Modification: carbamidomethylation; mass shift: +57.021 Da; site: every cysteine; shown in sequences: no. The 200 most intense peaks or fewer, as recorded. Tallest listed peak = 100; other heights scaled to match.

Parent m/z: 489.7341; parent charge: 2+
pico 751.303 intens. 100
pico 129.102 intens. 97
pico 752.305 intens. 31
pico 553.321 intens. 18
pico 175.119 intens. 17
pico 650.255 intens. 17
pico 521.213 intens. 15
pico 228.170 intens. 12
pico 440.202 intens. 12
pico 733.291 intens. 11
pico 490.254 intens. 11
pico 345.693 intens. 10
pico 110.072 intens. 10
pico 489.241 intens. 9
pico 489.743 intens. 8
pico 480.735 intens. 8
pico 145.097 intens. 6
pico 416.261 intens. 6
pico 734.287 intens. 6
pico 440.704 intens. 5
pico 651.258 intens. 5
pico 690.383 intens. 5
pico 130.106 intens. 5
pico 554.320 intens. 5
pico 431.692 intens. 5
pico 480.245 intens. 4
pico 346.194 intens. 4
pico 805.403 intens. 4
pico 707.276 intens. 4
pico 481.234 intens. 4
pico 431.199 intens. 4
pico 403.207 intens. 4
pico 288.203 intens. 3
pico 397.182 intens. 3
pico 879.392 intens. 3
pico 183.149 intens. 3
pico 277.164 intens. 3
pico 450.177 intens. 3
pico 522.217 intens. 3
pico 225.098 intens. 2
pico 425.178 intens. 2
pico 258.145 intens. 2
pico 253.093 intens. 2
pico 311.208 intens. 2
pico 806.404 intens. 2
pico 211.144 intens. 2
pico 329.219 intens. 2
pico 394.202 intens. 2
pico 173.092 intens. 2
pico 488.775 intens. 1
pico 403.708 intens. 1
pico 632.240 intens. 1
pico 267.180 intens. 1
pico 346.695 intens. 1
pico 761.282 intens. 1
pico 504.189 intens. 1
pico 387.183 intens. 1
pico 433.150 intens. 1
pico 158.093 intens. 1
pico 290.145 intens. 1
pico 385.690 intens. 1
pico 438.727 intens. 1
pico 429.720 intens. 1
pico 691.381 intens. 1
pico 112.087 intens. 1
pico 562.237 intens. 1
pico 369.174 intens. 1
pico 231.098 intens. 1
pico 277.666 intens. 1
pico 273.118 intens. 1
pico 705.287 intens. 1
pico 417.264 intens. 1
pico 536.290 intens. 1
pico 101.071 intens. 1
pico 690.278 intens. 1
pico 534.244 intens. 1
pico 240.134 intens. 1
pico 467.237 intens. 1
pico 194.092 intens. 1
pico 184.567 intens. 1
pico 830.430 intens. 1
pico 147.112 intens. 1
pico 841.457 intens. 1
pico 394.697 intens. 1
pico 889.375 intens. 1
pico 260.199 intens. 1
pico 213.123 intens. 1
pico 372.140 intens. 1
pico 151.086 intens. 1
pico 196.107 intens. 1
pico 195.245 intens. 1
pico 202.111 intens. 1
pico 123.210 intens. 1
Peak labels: 175.119 y1 +R, 290.145 y2 +D, 450.177 y3 +C, 521.213 y4 +A, 650.255 y5 +E, 751.303 y6 +T, 879.392 y7 +K, 440.202 y7^2, 228.170 b2 +VK, 329.219 b3 +T, 158.093 y1-NH3, 273.118 y2-NH3, 433.150 y3-NH3, 504.189 y4-NH3, 632.240 y5-H2O, 733.291 y6-H2O, 431.199 y7-H2O^2, 431.692 y7-NH3^2, 211.144 b2-NH3, 311.208 b3-H2O, 480.735 p-H2O^2, 231.098 internal-TE, 112.087 imm R-NH3, 440.704 y7^2 M+1, 481.234 p-H2O^2 M+1, 522.217 y4 M+1, 651.258 y5 M+1, 752.305 y6 M+1
Plausible peptides: {"VKTEACDR": 0.99}
Modifications: only the fixed ones
Elemental formula: C38H67N13O15S
Theoretical neutral mass: 977.4600 Da
Share of listed intensity explained: 50%
Species: Homo sapiens
Order taken from the database: none

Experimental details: Species sampled: Homo sapiens. The sample: material: cell line; strain: PEO4. Protease: trypsin. Fragmentation: HCD.